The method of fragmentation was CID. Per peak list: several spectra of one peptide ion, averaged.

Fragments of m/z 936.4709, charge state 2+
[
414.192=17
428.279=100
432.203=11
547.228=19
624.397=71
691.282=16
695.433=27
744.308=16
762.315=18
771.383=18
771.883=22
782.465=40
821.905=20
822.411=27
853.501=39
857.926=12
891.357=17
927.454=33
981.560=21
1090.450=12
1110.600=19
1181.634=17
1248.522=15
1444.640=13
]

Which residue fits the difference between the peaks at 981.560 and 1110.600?
The distance between the peaks is 129.040, which fits the residue mass of glutamate (E), 129.043.

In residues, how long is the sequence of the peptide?
Peptide length = 20 residues.

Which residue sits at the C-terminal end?
Lysine, written K.

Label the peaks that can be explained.
y4 = 428.28; y6 +PV = 624.40; y7 +A = 695.43; y8 +S = 782.47; y9 +A = 853.50; y10 +Q = 981.56; y11 +E = 1110.60; y12 +A = 1181.63; y16++ = 771.38; y17++ +T = 821.91; b5 = 432.20; b6 +N(+0.98) = 547.23; b8 +GS = 691.28; b9 +A = 762.32; b10 +E = 891.36; b12 +QA = 1090.45; b14 +SA = 1248.52; b16 +PV = 1444.64; b5-H2O = 414.19; b9-H2O = 744.31; prec-H2O++ = 927.45; y16++ M+1 = 771.88; y17++ M+1 = 822.41

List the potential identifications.
GTATTN(+0.98)GSAEQASAPVPALK (0.99)

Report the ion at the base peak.
The peak at m/z 428.279 comes from y4, that is, the last 4 residues (PALK), charge 1+.

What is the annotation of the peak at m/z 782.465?
The ion y8 accounts for m/z 782.465: the last 8 residues (SAPVPALK), charge 1+.

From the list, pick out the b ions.
b5, b6, b8, b9, b10, b12, b14 and b16.